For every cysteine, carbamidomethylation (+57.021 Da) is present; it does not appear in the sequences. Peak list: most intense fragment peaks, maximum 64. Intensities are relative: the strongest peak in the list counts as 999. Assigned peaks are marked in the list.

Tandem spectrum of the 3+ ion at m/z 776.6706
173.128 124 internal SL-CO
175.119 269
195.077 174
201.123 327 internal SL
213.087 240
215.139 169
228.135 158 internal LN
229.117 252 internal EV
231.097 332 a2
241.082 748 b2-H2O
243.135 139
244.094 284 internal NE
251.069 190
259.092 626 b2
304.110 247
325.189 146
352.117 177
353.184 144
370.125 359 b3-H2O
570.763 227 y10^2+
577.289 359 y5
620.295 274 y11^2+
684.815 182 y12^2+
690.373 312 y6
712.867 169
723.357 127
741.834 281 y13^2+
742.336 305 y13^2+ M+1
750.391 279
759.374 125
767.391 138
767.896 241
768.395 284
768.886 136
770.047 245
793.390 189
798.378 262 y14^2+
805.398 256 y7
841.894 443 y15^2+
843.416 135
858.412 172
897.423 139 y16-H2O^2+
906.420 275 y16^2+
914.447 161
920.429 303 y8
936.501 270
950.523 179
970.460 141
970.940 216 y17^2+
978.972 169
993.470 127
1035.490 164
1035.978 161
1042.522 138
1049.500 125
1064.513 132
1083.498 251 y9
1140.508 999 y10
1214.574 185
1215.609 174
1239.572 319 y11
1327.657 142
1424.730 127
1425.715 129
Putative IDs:
1) EEEEESLNEVGYDDIGGCRK, confident
Molecular formula: C94H146N26O41S
Calculated mass: 2326.9859 Da
Error: +1.7 ppm
Bond coverage: 14 of 19
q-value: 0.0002

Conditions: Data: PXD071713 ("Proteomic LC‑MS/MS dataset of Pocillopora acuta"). The biological material was derived from Pocillopora acuta. Conditions of this sample: material: whole larvae (pool of 10); time: planula larva. Digestion of the proteins employed trypsin. Instrument: Q Exactive HF (fragmentation by HCD).